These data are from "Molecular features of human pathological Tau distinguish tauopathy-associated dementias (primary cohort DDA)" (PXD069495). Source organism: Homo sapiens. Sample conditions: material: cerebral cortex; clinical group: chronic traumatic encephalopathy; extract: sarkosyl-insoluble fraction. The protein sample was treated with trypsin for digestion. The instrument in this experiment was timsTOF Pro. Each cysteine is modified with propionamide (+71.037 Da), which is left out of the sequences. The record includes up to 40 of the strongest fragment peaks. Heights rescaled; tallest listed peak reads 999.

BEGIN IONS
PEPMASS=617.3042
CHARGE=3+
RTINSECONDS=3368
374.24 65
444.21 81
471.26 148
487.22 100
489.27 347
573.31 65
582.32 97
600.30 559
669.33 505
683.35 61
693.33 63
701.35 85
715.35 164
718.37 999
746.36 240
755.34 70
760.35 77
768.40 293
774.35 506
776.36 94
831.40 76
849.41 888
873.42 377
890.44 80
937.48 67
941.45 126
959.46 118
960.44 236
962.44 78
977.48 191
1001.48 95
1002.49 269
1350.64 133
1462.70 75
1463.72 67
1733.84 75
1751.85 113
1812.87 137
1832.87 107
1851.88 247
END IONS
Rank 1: LPLM[Oxidation]ECVQMTQDVQK
How sure: 99%
Formula: C77H132N20O26S3; Calculated mass: 1848.8784 Da; Bond coverage: 8 of 14; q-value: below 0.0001; From protein: ATP-dependent 6-phosphofructokinase, platelet type (PFKP, Q01813); Order not shown by the fragments: L1-M4, T10-Q11, V13-K15
Fragment ions: [(374.24, "y3"), (489.27, "y4"), (718.37, "y6"), (849.41, "y7"), (977.48, "y8"), (471.26, "b4"), (600.30, "b5"), (774.35, "b6"), (873.42, "b7"), (1001.48, "b8"), (701.35, "y6-NH3"), (831.40, "y7-H2O"), (959.46, "y8-H2O"), (960.44, "y8-NH3"), (937.48, "b8-CH4SO"), (746.36, "a6"), (444.21, "int TQDV"), (487.22, "int PLM[Oxidation]E")]